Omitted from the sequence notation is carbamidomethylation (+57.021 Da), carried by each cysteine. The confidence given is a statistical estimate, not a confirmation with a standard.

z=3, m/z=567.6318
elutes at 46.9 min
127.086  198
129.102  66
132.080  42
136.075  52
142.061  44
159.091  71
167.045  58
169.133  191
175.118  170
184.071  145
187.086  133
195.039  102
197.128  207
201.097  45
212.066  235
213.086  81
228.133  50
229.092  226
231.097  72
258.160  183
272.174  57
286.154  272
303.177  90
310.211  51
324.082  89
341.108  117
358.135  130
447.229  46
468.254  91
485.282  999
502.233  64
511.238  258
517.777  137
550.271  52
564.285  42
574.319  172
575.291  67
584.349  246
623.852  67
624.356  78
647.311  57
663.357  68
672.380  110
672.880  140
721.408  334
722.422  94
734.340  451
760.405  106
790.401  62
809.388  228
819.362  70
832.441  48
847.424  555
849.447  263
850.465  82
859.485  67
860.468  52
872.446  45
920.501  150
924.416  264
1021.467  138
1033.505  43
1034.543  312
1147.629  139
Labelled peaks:
y1 +R 175.118
y4 +PVN 485.282
y5 +V 584.349
y6 +H 721.408
y8 +AQ 920.501
y9 +N 1034.543
y9++ 517.777
y10 +I 1147.629
y10++ 574.319
y11++ +V 623.852
y12++ +P 672.380
b2 +NN 229.092
b3 +E 358.135
y4-NH3 468.254
y7-NH3 832.441
b2-NH3 212.066
b3-NH3 341.108
b10-H2O++ 550.271
a2 201.097
int PV-CO 169.133
int PV 197.128
int IN 228.133
int PVI 310.211
y11++ iso1 624.356
y12++ iso1 672.880
Putative peptide: NNEPVINAQHVPVNR 99%
Modified residues: none
Calculated monoisotopic mass: 1699.8754 Da
Share of listed intensity explained: 48%
Cleavages seen: 10 of 14
From protein: Polypeptide N-acetylgalactosaminyltransferase (MEDL_27625, A0A8S3RZH6)
Protein positions: 48-62
Organism: Mytilus edulis
Stretches of unproven order: A8-Q9, P12-N14
Likely also present: VWISNTEQR, 2+, precursor 566.79. Ions: b2 286.154, y2 303.177, y5 647.311, y6 734.340, y7 847.424, y8 1033.505

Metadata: Sample source (organism): Mytilus edulis. The sample: material: digestive gland mitochondria; extract: phosphoprotein enrichment; treatment: normoxic control. Peptides were generated by digestion with trypsin. Instrument for these spectra: Q Exactive.